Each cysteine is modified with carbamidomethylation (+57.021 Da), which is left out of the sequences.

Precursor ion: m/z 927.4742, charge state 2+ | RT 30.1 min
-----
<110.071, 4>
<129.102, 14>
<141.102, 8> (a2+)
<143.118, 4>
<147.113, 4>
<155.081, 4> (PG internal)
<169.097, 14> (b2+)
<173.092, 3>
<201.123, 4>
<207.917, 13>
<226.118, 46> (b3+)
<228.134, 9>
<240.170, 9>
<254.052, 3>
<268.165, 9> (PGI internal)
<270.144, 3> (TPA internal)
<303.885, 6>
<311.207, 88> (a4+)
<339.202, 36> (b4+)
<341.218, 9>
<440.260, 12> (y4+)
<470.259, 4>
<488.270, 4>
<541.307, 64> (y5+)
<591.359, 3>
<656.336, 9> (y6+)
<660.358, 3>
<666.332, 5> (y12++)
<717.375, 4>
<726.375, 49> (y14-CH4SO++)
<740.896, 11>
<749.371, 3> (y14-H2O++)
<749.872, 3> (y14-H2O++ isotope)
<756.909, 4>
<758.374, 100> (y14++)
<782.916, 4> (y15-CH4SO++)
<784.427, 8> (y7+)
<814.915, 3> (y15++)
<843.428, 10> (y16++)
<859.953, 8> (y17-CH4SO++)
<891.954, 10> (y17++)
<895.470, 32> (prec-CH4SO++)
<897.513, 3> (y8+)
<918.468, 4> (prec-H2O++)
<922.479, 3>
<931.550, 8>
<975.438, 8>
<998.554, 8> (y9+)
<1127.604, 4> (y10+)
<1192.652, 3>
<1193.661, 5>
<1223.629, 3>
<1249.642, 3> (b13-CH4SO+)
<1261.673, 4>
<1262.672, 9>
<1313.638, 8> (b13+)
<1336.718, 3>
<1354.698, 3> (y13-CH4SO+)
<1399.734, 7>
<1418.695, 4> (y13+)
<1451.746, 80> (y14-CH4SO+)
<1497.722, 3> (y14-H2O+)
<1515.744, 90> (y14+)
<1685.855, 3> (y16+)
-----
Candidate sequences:
* APGIPSGM[Oxidation]ETLKDTPAPR (confidence 99%)
PTMs: oxidation on M8
Formula: C79H132N22O27S
Monoisotopic mass: 1852.9353 Da
Explained intensity: 82%
Backbone bonds with an ion: 13 of 17
Protein: Sulfotransferase 1A1 (SULT1A1, P50225)
Residues: 86-103
Organism: Homo sapiens
Measured neutral mass: 1852.934 Da
Order not shown by the fragments: G7-M8, P15-R18

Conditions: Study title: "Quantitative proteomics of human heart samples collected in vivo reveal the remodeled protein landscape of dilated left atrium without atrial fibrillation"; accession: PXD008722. The analysed material came from Homo sapiens. Sample conditions: material: right atrium biopsy; clinical group: mitral valve regurgitation; fraction: 2. Digestion enzyme: trypsin. Mass spectrometer: Q Exactive. Fragmentation method: HCD.